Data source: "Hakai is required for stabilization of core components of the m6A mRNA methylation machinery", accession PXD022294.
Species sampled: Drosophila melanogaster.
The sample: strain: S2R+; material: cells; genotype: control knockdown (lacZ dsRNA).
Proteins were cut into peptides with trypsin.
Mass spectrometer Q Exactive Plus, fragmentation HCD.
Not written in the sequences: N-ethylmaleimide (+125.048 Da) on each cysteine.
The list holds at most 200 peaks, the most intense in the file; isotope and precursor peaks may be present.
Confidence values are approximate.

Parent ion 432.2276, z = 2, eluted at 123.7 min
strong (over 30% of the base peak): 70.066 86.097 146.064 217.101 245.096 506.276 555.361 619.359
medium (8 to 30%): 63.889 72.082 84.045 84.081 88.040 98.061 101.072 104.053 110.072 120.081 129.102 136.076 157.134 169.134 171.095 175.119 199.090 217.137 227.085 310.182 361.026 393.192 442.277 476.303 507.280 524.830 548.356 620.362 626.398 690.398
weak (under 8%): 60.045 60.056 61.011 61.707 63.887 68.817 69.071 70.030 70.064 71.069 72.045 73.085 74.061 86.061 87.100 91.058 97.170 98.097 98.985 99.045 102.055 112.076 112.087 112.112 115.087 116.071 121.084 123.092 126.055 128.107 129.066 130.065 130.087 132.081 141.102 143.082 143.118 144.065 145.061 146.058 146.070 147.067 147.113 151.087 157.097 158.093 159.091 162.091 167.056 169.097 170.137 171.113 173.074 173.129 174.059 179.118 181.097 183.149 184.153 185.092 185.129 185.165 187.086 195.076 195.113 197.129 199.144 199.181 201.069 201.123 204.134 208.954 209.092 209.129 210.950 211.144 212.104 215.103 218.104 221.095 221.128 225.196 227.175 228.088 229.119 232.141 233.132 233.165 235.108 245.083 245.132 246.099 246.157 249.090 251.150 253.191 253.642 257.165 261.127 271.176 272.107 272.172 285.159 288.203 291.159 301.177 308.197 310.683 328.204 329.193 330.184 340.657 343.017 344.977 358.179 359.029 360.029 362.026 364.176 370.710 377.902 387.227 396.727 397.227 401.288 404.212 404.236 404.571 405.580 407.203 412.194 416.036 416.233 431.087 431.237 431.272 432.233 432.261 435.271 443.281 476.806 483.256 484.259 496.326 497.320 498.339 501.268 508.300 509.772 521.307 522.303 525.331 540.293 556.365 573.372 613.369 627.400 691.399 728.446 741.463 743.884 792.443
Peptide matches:
1. (+42.01)-MAILM(+15.99)AR (leaning)
Measured neutral mass: 862.441 Da
Explained peaks: immonium L/I (86.10); immonium L/I M+1 (87.10); immonium M (104.05); immonium R-17 (112.09); a1 (146.06); a1 M+1 (147.07); internal AI-28 (157.13); y1-17 (158.09); b1 (174.06); y1 (175.12); internal AI (185.13); internal IL-28 (199.18); a2 (217.10); a2 M+1 (218.10); b2-18 (227.09); internal IL (227.18); b2-18 M+1 (228.09); internal LM(+15.99)-28 (233.13); b2 (245.10); b2 M+1 (246.10); y2 (246.16); y4^2 (253.64); internal LM(+15.99) (261.13); y5^2 (310.18); y5^2 M+1 (310.68); y3-64 (329.19); a3 (330.18); b3 (358.18); y3 (393.19); y4-64 (442.28); y4-64 M+1 (443.28); y4 (506.28); y4 M+1 (507.28); y5-64 (555.36); y5-64 M+1 (556.37); y5 (619.36); y5 M+1 (620.36); y6-64 (626.40); y6-64 M+1 (627.40); y6 (690.40); y6 M+1 (691.40)